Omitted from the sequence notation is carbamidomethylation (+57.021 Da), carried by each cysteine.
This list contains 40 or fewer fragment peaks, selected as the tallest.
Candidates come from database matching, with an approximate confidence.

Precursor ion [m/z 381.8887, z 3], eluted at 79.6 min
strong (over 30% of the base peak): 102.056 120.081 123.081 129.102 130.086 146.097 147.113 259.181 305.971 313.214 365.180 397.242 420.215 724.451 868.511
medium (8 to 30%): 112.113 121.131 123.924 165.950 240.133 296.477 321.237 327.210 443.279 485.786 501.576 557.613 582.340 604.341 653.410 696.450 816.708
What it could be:
- [Delta:H(2)C(2)]-FLRPLASGEK: 80%
Precursor neutral mass: 1142.644 Da
Fragment matches:
y1+ 147.113
y4+ 420.215
y6+ 604.341
y9++ 485.786
b3+ 443.279
b5+ 653.410
b5++ 327.210
b6+ 724.451
b8+ 868.511
y1-H2O+ 129.102
y1-NH3+ 130.086
b7-H2O++ 397.242
a1+ 146.097
a2+ 259.181
immonium E 102.056
immonium F 120.081

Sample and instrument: Sampled organism(s): Clostridioides difficile 630. Proteolysis was carried out with trypsin. Tandem mass spectra were obtained on Q Exactive HF by means of HCD fragmentation.